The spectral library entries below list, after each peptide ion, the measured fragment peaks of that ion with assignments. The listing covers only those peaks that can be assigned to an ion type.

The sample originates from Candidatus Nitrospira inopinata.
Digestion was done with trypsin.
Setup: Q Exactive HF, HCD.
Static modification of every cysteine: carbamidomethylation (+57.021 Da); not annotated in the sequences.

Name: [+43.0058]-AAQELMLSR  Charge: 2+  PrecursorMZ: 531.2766
mz=84.045 int=166 imm E-H2O
mz=86.097 int=983 imm L/I
mz=87.056 int=274 a1
mz=101.072 int=350 imm Q
mz=115.051 int=765 b1
mz=158.093 int=114 a2
mz=175.119 int=396 y1
mz=186.088 int=387 b2
mz=200.103 int=420 int. AQ
mz=258.109 int=224 int. QE
mz=262.151 int=407 y2
mz=314.146 int=138 b3
mz=329.146 int=214 int. AQE
mz=375.236 int=473 y3
mz=429.730 int=461 y7-H2O++
mz=443.189 int=242 b4
mz=506.277 int=699 y4
mz=619.361 int=892 y5
mz=730.393 int=99 y6-H2O
mz=748.404 int=999 y6
mz=859.436 int=258 y7-NH3
mz=876.463 int=318 y7
mz=947.500 int=189 y8
Confidence in the match: 90%